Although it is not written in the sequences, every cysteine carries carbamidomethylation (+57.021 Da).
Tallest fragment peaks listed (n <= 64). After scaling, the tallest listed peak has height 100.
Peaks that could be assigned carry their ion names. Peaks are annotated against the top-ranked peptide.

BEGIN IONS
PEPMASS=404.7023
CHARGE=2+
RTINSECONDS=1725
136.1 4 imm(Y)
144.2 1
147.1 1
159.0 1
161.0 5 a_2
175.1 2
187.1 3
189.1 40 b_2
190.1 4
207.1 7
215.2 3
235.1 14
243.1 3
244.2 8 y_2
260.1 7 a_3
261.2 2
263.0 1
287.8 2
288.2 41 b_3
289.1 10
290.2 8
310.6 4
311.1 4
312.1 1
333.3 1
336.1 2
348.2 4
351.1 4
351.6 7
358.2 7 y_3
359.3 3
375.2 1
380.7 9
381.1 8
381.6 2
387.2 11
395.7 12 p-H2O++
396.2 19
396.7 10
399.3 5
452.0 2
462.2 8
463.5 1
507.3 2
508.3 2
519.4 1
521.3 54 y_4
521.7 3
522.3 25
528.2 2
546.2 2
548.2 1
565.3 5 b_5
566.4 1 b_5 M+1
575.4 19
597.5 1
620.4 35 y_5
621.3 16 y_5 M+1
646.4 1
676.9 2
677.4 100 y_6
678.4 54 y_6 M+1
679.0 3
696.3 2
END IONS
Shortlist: {"MGVYNPK": "very strong, 99%"}
Modified residues: none; Formula: C36H57N9O10S; Matched intensity: 62%; Backbone bonds with an ion: 5 of 6; Protein's organism: Prymnesium parvum; Measured neutral mass: 807.390 Da; Stretches of unproven order: P6-K7

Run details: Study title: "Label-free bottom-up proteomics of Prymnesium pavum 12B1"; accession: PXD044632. Material from Prymnesium parvum was analysed. The digest was prepared with trypsin. Run on Orbitrap Fusion, fragmented with CID. Low-resolution MS/MS; allow 0.5 m/z on fragment masses.